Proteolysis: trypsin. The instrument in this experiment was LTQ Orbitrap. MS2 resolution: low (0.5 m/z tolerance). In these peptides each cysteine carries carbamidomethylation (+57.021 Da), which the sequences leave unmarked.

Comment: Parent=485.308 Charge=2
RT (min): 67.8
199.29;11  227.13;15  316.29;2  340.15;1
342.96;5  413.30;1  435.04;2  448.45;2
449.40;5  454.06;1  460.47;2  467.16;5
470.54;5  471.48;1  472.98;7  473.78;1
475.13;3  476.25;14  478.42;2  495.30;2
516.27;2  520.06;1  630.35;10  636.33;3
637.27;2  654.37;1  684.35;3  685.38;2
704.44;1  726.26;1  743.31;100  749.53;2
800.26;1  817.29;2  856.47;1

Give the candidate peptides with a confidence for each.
{"LIINSLYK(+6.02)": "99%"}

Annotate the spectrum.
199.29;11[a2]  227.13;15[b2]  316.29;2[none]  340.15;1[none]
342.96;5[none]  413.30;1[none]  435.04;2[none]  448.45;2[none]
449.40;5[none]  454.06;1[none]  460.47;2[none]  467.16;5[none]
470.54;5[none]  471.48;1[none]  472.98;7[none]  473.78;1[none]
475.13;3[none]  476.25;14[parent-H2O(2+)]  478.42;2[none]  495.30;2[none]
516.27;2[none]  520.06;1[none]  630.35;10[y5]  636.33;3[b6-H2O]
637.27;2[none]  654.37;1[none]  684.35;3[none]  685.38;2[none]
704.44;1[none]  726.26;1[none]  743.31;100[y6]  749.53;2[none]
800.26;1[none]  817.29;2[none]  856.47;1[none]